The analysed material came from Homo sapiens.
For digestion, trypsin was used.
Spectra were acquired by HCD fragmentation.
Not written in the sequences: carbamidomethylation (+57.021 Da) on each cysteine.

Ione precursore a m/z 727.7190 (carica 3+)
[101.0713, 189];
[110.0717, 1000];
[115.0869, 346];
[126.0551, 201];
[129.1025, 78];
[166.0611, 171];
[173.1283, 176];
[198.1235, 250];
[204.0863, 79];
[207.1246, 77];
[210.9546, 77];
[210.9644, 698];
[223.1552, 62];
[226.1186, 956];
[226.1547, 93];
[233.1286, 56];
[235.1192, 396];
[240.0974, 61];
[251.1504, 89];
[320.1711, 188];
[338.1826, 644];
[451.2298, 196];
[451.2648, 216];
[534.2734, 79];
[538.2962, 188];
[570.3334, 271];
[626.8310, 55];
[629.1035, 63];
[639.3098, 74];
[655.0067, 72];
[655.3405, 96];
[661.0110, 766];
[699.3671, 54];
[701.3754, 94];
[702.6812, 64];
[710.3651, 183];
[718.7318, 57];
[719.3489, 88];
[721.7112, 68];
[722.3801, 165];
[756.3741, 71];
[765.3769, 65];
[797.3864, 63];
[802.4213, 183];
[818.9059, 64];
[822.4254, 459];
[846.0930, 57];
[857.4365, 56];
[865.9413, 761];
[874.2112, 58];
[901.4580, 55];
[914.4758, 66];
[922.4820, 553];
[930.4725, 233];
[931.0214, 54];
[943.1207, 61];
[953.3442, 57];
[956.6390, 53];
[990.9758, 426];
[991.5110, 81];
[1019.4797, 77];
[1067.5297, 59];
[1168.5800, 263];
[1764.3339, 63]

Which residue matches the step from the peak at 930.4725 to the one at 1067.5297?
That is a gap of 137.0572, so it matches histidine (H) (residue mass 137.0589).

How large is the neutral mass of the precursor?
2180.135 Da; that is (m/z − 1.00728) times 3.

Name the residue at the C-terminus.
R, that is, arginine.

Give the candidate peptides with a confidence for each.
SLHLSPQHITHQTMPIGQR (99%)

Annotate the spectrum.
101.0713 is imm. Q; 110.0717 is imm. H; 173.1283 is a2+; 198.1235 is int PQ-CO; 223.1552 is int LH-CO; 226.1186 is int PQ; 251.1504 is int LH; 320.1711 is b3-H2O+; 338.1826 is b3+; 451.2648 is b4+; 534.2734 is y9++; 538.2962 is b5+; 570.3334 is y5+; 661.0110 is y17+++; 701.3754 is y6+; 721.7112 is precursor-H2O+++; 765.3769 is y13-NH3++; 802.4213 is y7+; 822.4254 is y14++; 857.4365 is y15-NH3++; 865.9413 is y15++; 922.4820 is y16++; 930.4725 is y8+; 1067.5297 is y9+; 1168.5800 is y10+